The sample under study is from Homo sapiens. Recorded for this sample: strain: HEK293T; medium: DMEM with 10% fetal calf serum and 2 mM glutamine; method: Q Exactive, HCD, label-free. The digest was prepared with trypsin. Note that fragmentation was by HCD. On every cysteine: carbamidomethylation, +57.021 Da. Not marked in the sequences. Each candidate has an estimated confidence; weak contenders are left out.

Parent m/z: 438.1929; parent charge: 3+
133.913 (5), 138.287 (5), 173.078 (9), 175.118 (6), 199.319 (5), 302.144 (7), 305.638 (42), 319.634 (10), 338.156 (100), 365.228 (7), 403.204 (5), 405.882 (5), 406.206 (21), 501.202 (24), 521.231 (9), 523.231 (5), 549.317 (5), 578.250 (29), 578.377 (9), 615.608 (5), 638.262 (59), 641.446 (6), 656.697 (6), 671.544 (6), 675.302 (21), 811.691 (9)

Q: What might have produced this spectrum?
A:
#1 DGRGDHPGDSGSR (confidence 99%)

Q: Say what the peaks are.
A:
y1 175.118
y3-17 302.144
b6^2+ 319.634
y7^2+ 338.156
y4 406.206
b5 501.202
y5 521.231
y6 578.250
b6 638.262
y7 675.302